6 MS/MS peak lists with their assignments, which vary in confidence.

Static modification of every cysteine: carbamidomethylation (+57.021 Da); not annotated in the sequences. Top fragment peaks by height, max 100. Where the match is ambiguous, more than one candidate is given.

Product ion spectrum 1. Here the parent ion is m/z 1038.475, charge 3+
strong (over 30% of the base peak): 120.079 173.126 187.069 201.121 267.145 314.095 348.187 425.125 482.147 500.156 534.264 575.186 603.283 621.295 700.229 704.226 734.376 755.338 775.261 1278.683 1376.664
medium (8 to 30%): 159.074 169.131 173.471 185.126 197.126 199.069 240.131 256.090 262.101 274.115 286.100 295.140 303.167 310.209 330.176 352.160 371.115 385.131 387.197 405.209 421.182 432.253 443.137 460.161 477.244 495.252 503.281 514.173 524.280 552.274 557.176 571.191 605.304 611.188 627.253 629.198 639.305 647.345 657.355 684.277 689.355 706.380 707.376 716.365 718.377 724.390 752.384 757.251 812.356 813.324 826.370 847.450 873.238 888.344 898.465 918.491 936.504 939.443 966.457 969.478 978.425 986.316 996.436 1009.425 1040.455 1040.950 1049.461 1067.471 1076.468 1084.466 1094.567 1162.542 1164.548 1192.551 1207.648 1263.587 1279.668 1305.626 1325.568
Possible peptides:
- SLFFGSILAPVR[+10.0083]S[+79.9663]PQGPSPVLAEDS[+79.9663]EGEG [65%]
- SLFFGSILAPVR[+10.0083]SPQGPS[+79.9663]PVLAEDS[+79.9663]EGEG [30%]
These differ only in where the modification sits.
Fragment matches for the leading candidate:
| m/z | ion |
|---|---|
| 120.079 | imm F |
| 173.126 | a2 |
| 348.187 | b3 |
| 201.121 | b2 |
| 187.069 | y2-H2O |
| 734.376 | b7-H2O |
| 575.186 | y6-H3PO4 |
| 775.261 | y8-H3PO4 |
| 621.295 | b6-H2O |
| 704.226 | y7-H3PO4 |
| 755.338 | internal PVR[+10.0083]S[+79.9663]PQ |
| 534.264 | b5-H2O |
| 267.145 | internal FF-CO |
| 847.450 | b8-H2O |
| 1084.466 | y11-H3PO4 |
| 888.344 | y9-H3PO4 |
| 169.131 | internal PV-CO |
| 552.274 | b5 |
| 330.176 | b3-H2O |
| 752.384 | b7 |
| 197.126 | internal PV |
| 918.491 | b9-H2O |
| 460.161 | y5-H3PO4 |
| 1040.950 | y20-H3PO4^2 isotope |
| 295.140 | internal FF |
| 873.238 | y8 |
| 477.244 | b4-H2O |
| 639.305 | b6 |
| 352.160 | internal FFG |
| 310.209 | internal PVL |
| 1325.568 | y14-H3PO4 |
| 185.126 | internal LA |
| 986.316 | y9 |
| 405.209 | internal FGSI |
| 524.280 | a5 |
| 724.390 | a7 |
| 936.504 | b9 |
| 495.252 | b4 |
| 966.457 | b18^2 |
| 1040.455 | y20-H3PO4^2 |
| 262.101 | y3 |

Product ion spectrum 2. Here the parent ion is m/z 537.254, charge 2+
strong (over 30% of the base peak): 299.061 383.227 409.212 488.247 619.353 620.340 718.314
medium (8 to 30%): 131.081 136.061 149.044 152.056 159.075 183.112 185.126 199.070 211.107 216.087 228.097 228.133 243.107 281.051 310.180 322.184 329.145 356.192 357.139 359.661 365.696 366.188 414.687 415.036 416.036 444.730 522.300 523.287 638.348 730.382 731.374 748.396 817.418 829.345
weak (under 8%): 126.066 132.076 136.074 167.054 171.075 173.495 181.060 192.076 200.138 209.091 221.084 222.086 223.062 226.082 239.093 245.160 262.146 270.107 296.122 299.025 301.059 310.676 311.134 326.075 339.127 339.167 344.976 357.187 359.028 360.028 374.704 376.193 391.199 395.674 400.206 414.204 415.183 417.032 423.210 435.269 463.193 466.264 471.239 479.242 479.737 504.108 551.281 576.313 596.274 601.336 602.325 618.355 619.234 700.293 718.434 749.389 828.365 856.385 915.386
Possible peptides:
- LNQPGT[+79.9663]PTR[+10.0083] [95%]
Calculated monoisotopic mass: 1072.4942 Da
Fragment matches:
| m/z | ion |
|---|---|
| 620.340 | y6-H3PO4 |
| 718.314 | y6 |
| 383.227 | y3 |
| 748.396 | y7-H3PO4 |
| 228.133 | b2 |
| 414.687 | y7-H2O^2 |
| 185.126 | y1 |
| 356.192 | b3 |
| 211.107 | b2-NH3 |
| 359.661 | y6^2 |
| 523.287 | y5-H3PO4 |
| 829.345 | y7-NH3 |
| 339.167 | b3-NH3 |
| 466.264 | y4-H3PO4 |
| 749.389 | y7-H3PO4 isotope |
| 415.183 | y7-H2O^2 isotope |
| 200.138 | a2 |
| 311.134 | y5^2 |
| 374.704 | y7-H3PO4^2 |
| 828.365 | y7-H2O |
| 262.146 | y5-H3PO4^2 |

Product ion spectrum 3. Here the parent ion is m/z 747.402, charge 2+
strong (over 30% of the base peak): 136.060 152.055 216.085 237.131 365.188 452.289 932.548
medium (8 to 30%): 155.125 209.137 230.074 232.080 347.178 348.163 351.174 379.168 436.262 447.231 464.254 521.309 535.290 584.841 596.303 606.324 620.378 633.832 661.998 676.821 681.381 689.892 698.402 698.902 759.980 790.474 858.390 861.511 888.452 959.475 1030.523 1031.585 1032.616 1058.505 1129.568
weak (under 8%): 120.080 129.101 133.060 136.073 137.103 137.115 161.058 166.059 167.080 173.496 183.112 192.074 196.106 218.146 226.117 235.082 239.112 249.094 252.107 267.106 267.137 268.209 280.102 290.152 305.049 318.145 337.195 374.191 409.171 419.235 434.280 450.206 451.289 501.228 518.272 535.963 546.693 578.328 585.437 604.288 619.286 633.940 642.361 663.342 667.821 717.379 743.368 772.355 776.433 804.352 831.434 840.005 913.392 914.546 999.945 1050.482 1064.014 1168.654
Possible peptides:
- LNHVAAGLVS[+79.9663]PSLK[+8.0142] [99%]
Calculated monoisotopic mass: 1492.7894 Da
Fragment matches:
| m/z | ion |
|---|---|
| 932.548 | y10-H3PO4 |
| 365.188 | b3 |
| 452.289 | y4 |
| 237.131 | internal HV |
| 861.511 | y9-H3PO4 |
| 790.474 | y8-H3PO4 |
| 464.254 | b4 |
| 1030.523 | y10 |
| 584.841 | y12-H3PO4^2 |
| 698.902 | prec-H3PO4^2 isotope |
| 209.137 | internal HV-CO |
| 698.402 | prec-H3PO4^2 |
| 535.290 | b5 |
| 620.378 | y6-H3PO4 |
| 348.163 | b3-NH3 |
| 347.178 | b3-H2O |
| 633.832 | y12^2 |
| 447.231 | b4-NH3 |
| 606.324 | b6 |
| 436.262 | a4 |
| 959.475 | y9 |
| 155.125 | y1 |
| 888.452 | y8 |
| 521.309 | y5-H3PO4 |
| 351.174 | internal NHV |
| 137.115 | y1-H2O |
| 776.433 | b8 |
| 268.209 | y2 |
| 619.286 | y5 |
| 434.280 | y4-H2O |
| 252.107 | internal NH |
| 1168.654 | y12-H3PO4 |
| 518.272 | b5-NH3 |
| 663.342 | b7 |
| 831.434 | y7 |
| 578.328 | a6 |
| 337.195 | a3 |

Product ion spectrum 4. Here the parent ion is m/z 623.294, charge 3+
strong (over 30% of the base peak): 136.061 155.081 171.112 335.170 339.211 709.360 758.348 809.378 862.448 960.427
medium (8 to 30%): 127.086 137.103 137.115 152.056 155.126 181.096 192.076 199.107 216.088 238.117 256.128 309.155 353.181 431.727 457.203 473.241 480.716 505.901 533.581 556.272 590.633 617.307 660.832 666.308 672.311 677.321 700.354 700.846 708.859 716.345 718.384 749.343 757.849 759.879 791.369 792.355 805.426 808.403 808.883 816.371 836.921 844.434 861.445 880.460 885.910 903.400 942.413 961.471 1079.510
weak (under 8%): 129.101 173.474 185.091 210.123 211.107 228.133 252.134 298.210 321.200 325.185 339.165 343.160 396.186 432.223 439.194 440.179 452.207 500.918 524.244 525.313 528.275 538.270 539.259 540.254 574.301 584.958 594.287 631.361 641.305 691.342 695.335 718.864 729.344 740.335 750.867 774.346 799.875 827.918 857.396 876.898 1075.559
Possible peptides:
- PGPTPSGTNVGSSGR[+10.0083]S[+79.9663]PSK[+8.0142] [95%]
Calculated monoisotopic mass: 1866.8592 Da
Fragment matches:
| m/z | ion |
|---|---|
| 709.360 | y15-H3PO4^2 |
| 758.348 | y15^2 |
| 862.448 | y9-H3PO4 |
| 155.081 | b2 |
| 335.170 | b4-H2O |
| 960.427 | y9 |
| 809.378 | b9 |
| 171.112 | internal PT-CO |
| 339.211 | y3 |
| 353.181 | b4 |
| 836.921 | y18-H3PO4^2 |
| 127.086 | a2 |
| 199.107 | internal PT |
| 749.343 | y15-H2O^2 |
| 885.910 | y18^2 |
| 556.272 | internal PSGTNV |
| 805.426 | y8-H3PO4 |
| 137.115 | y1-H2O |
| 155.126 | y1 |
| 792.355 | b9-NH3 |
| 238.117 | internal GPT-H2O |
| 759.879 | y16-H3PO4^2 |
| 256.128 | internal GPT |
| 942.413 | y9-H2O |
| 808.883 | y16^2 |
| 677.321 | b8-H2O |
| 660.832 | y14-H3PO4^2 |
| 590.633 | prec-H3PO4^3 |
| 672.311 | y5 |
| 181.096 | internal PT-H2O |
| 457.203 | internal PSGTN |
| 716.345 | b16-H3PO4^2 |
| 816.371 | y7 |
| 666.308 | y13^2 |
| 431.727 | y9-H3PO4^2 |
| 791.369 | b9-H2O |
| 903.400 | y8 |
| 480.716 | y9^2 |
| 1075.559 | y11-H3PO4 |
| 252.134 | b3 |
| 631.361 | y6-H3PO4 |
| 799.875 | y16-H2O^2 |
| 695.335 | b8 |
| 343.160 | internal TPSG |
| 729.344 | y6 |
| 185.091 | internal PS |
| 325.185 | a4 |
| 321.200 | y3-H2O |
| 452.207 | y8^2 |
| 594.287 | b7 |
| 876.898 | y18-H2O^2 |
| 432.223 | b5-H2O |

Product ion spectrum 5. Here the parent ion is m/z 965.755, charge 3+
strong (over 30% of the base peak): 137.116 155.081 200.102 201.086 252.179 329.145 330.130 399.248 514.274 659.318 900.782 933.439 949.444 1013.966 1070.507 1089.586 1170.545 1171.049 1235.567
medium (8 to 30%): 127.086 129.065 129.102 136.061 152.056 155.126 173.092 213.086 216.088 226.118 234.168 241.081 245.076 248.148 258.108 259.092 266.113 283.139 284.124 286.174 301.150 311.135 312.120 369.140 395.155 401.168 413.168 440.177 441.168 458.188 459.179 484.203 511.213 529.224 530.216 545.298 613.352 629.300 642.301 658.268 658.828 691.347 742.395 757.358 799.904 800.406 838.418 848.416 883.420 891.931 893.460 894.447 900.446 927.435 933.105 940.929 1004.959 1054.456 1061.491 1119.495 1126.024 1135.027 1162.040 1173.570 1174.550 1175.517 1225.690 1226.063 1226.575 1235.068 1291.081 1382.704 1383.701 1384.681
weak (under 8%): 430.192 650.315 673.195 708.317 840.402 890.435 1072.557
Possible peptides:
- GAAEEAELEDS[+79.9663]DDEEK[+8.0142]PVK[+8.0142]QDDFPK[+8.0142] [99%]
Calculated monoisotopic mass: 2894.2445 Da
Fragment matches:
| m/z | ion |
|---|---|
| 252.179 | y2 |
| 1089.586 | y9 |
| 201.086 | internal AE |
| 399.248 | y3 |
| 1171.049 | y20-H3PO4^2 isotope |
| 200.102 | b3 |
| 330.130 | internal AEE |
| 1070.507 | y18-H3PO4^2 |
| 949.444 | y16-H3PO4^2 |
| 514.274 | y4 |
| 137.116 | y1-H2O |
| 329.145 | b4 |
| 1013.966 | y17-H3PO4^2 |
| 1170.545 | y20-H3PO4^2 |
| 1235.567 | y21-H3PO4^2 isotope |
| 129.065 | b2 |
| 893.460 | y7 |
| 440.177 | b5-H2O |
| 259.092 | internal EE |
| 1135.027 | y19-H3PO4^2 |
| 234.168 | y2-H2O |
| 312.120 | internal AEE-H2O |
| 173.092 | internal AE-CO |
| 301.150 | a4 |
| 311.135 | b4-H2O |
| 458.188 | b5 |
| 891.931 | y15-H3PO4^2 |
| 757.358 | y6 |
| 658.268 | b7 |
| 800.406 | y13^2 isotope |
| 1225.690 | y10 |
| 629.300 | y5 |
| 529.224 | b6 |
| 799.904 | y13^2 |
| 155.126 | y1 |
| 940.929 | y15^2 |
| 241.081 | internal EE-H2O |
| 1235.068 | y21-H3PO4^2 |
| 401.168 | internal AAEE |
| 1119.495 | y18^2 |
| 613.352 | y10^2 |
| 545.298 | y9^2 |
| 848.416 | y14-H2O^2 |
| 511.213 | b6-H2O |
| 245.076 | internal ED |
| 742.395 | y12^2 |
| 691.347 | internal PVK[+8.0142]QDD |
| 430.192 | a5 |
| 1072.557 | y9-NH3 |

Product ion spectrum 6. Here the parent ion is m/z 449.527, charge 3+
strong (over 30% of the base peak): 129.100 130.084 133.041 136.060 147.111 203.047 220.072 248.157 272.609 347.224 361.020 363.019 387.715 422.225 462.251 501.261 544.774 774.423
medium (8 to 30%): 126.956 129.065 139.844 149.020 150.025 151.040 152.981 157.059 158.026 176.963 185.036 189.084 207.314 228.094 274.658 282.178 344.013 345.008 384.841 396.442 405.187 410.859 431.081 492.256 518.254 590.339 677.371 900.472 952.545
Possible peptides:
- CSTGS[+79.9663]PSKDVTK [95%]
Calculated monoisotopic mass: 1345.5585 Da
Fragment matches:
| m/z | ion |
|---|---|
| 422.225 | y8-H3PO4^2 |
| 129.100 | y1-H2O |
| 147.111 | y1 |
| 130.084 | y1-NH3 |
| 501.261 | y10-H3PO4^2 |
| 133.041 | a1 |
| 544.774 | y11-H3PO4^2 |
| 220.072 | a2 |
| 387.715 | y7^2 |
| 347.224 | y3 |
| 248.157 | y2 |
| 462.251 | y4 |
| 774.423 | y7 |
| 677.371 | y6 |
| 590.339 | y5 |
| 189.084 | internal ST |
| 900.472 | y9-H3PO4 |

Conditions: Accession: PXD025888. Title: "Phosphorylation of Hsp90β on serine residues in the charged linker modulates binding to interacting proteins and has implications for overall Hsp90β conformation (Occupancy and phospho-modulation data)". The sample derives from Homo sapiens. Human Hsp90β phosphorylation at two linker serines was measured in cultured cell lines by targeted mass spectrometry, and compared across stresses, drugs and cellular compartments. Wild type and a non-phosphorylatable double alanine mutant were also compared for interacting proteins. The mass spectrometer used for acquisition was Orbitrap Fusion.